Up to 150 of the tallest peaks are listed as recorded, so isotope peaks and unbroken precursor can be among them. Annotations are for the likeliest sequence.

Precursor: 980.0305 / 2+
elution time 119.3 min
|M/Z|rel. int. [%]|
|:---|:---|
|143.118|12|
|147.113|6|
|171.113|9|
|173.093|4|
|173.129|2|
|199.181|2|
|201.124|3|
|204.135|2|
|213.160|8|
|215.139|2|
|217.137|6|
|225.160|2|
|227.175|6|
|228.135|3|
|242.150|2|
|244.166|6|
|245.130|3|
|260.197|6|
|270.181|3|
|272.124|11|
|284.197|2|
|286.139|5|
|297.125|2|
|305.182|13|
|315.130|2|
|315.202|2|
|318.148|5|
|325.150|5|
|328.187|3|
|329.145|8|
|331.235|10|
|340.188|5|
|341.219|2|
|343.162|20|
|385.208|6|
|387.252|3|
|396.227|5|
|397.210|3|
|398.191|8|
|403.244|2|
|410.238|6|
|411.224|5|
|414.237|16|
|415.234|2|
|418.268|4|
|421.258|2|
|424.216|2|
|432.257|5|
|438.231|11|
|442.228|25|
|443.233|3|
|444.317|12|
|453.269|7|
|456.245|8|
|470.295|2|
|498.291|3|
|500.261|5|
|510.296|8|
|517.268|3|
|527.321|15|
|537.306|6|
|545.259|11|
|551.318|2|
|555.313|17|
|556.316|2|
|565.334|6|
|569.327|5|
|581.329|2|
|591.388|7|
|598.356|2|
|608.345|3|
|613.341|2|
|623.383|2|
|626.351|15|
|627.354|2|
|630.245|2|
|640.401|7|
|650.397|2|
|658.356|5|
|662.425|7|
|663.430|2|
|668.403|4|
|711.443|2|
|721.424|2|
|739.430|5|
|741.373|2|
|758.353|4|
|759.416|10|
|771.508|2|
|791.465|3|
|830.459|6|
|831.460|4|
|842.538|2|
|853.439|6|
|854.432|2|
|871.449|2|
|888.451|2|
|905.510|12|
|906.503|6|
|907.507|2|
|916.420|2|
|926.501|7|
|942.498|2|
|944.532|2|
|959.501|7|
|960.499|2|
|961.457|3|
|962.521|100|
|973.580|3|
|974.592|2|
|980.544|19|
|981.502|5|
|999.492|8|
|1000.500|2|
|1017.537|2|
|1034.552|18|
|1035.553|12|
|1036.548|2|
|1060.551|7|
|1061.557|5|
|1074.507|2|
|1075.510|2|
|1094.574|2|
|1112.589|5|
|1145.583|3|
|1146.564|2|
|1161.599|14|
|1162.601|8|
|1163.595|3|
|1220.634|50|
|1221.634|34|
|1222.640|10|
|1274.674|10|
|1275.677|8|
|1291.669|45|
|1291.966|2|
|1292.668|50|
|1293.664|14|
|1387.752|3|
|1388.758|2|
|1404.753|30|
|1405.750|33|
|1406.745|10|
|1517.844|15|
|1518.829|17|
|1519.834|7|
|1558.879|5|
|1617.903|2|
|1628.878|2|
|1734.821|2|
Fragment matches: y10 1220.63; y11 13C 1292.67; y11 1291.67; y10 13C 1221.63; y12 13C 1405.75; y12 1404.75; b5 442.23; b4 343.16; y9 1034.55; b6 555.31; a5 414.24; y13 1517.84; a6 527.32; y11 13C2 1293.66; a2 143.12; y9 13C 1035.55; y8 905.51; y4 444.32; internal GDV 272.12; y10 13C2 1222.64; y12 13C2 1406.75; y3 331.24; y13++ 759.42; b2 171.11; a7 640.40; y5 591.39; y6 662.43; internal IGDV 385.21; b6-H2O 537.31; y1 147.11; y2 260.20; internal IGD 286.14; b8 739.43; b4-H2O 325.15; b7 668.40; b3 228.14; internal DVL 328.19; y7 791.47; b5 13C 443.23; b8-H2O 721.42; b6 13C 556.32; b5-H2O 424.22; y9 13C2 1036.55; internal NEA 315.13; y9-NH3 1017.54; y6 13C 663.43; a8 711.44
Sequence: GIGDVLLAWENEAFLALK, probability 99%
PTMs: none; Molecular formula: C92H143N21O26; Calculated monoisotopic mass: 1958.0513 Da; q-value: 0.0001; Measured neutral mass: 1958.046 Da; Residues the ladder does not order: G1-I2

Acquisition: The sample analysed here came from Methylocystis hydrogenophila. Sample conditions: strain: SC2; material: cells. Proteolytic enzyme: trypsin. Mass spectrometer: Q Exactive.